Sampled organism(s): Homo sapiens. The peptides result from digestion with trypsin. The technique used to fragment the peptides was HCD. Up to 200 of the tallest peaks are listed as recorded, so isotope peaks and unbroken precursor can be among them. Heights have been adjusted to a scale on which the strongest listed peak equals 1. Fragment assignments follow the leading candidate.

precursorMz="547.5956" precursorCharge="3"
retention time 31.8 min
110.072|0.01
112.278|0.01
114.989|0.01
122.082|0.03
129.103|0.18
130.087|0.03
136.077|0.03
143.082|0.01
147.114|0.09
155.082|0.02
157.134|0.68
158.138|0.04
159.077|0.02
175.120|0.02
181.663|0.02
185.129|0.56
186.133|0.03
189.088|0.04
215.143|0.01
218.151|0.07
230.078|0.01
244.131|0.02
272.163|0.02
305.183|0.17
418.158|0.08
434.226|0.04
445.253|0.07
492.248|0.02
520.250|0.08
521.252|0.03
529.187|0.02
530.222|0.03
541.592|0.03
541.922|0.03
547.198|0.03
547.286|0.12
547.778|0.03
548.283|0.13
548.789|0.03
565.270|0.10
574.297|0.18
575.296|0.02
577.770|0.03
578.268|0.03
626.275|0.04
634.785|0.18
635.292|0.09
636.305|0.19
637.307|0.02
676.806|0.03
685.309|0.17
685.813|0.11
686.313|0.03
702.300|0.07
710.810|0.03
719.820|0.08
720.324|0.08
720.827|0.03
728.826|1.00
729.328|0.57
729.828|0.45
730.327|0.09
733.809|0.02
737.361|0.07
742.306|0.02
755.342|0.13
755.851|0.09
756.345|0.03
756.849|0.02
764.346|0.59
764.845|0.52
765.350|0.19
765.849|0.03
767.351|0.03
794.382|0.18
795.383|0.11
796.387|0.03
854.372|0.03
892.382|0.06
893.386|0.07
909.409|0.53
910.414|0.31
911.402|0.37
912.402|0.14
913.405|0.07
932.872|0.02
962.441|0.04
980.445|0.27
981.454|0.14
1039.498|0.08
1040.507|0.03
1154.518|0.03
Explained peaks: y1 = 147.114, y2 = 218.151, y3 = 305.183, y4 = 434.226, y5 = 565.270, y6 = 636.305, y7 = 767.351, y8 = 854.372, y9 = 911.402, y10 = 1039.498, y10^2 = 520.250, y11 = 1154.518, y11^2 = 577.770, y12^2 = 634.785, y13^2 = 685.309, y14^2 = 728.826, y15^2 = 764.346, b2 = 185.129, b3 = 272.163, y1-18 = 129.103, y1-17 = 130.087, y9-18 = 893.386, y12-17^2 = 626.275, y13-17^2 = 676.806, y14-18^2 = 719.820, y15-18^2 = 755.342, a2 = 157.134, p-18^3 = 541.592, int(AS) = 159.077, int(ST) = 189.088, int(ND) = 230.078, int(DK) = 244.131, int(STND) = 418.158, a2 M+1 = 158.138, b2 M+1 = 186.133, p-18^3 M+1 = 541.922, y11^2 M+1 = 578.268, y12^2 M+1 = 635.292, y6 M+1 = 637.307, y13^2 M+1 = 685.813, y13^2 M+2 = 686.313, y14-18^2 M+1 = 720.324, y14-18^2 M+2 = 720.827, y14^2 M+1 = 729.328, y14^2 M+2 = 729.828, y14^2 M+3 = 730.327, y15-18^2 M+1 = 755.851, y15^2 M+1 = 764.845, y15^2 M+2 = 765.350, y15^2 M+3 = 765.849, y9 M+1 = 912.402, y9 M+2 = 913.405, y10 M+1 = 1040.507
Assignment: LASTNDKGSMAMESAK (prob. 0.99)
Mods: none | Monoisotopic mass: 1639.7546 Da | Matched intensity: 74% | Organism: Homo sapiens | Order taken from the database: none